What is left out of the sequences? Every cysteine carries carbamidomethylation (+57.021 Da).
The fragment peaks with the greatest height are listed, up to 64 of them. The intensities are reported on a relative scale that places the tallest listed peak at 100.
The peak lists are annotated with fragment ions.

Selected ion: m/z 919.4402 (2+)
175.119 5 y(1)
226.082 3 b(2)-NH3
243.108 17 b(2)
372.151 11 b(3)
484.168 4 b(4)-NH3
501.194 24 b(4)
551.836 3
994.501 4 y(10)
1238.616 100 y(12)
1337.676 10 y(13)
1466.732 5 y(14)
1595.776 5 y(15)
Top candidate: NQEEVPFSGAFGVSVDR, high, 90%
PTMs: none
Matched intensity: 98%
Bonds covered: 6 of 16
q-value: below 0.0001
Organism: Chlamydomonas reinhardtii
Observed mass: 1836.866 Da
Order taken from the database: N1-Q2, P6-F7, S8-D16

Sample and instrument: The sample analysed here came from Chlamydomonas reinhardtii. Recorded for this sample: material: soluble secretome of mating gametes; extract: SDS-PAGE gel slice, tryptic digest. Cleaved with trypsin. Tandem mass spectra were obtained on Orbitrap Fusion.